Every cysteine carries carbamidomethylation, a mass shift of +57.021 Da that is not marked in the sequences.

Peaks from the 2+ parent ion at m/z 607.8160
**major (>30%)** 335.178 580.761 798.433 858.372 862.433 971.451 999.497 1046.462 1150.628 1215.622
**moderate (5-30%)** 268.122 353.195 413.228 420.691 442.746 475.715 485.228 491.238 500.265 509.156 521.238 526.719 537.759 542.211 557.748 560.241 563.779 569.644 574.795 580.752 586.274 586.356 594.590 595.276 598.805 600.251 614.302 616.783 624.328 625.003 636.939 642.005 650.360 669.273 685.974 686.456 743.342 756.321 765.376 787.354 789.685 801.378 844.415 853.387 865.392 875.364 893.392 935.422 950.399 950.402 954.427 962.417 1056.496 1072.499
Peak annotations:
650.360,y6
765.376,y7
862.433,y8
999.497,y9
353.195,b3
586.356,y6-CH4SO
798.433,y8-CH4SO
844.415,y8-H2O
491.238,y9-H2O++
335.178,b3-H2O
598.805,parent-H2O++
Suggested sequence: SKHPDTM(+15.99)AAIK
Posterior probability: 90%
Chemical formula: C51H87N15O17S | Share of listed intensity explained: 28% | Backbone bonds with an ion: 4 of 10 | From protein: ATP synthase subunit alpha (atpA, A0A3M7L6V7) | Species: Chryseobacterium nematophagum | Order taken from the database: S1-K2, T6-K11

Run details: The sample derives from Chryseobacterium nematophagum. Sample conditions: material: culture supernatant (secreted proteins); genotype: wild type; time: overnight culture; extract: TCA precipitation. Proteolytic enzyme: trypsin. MS instrument: timsTOF HT.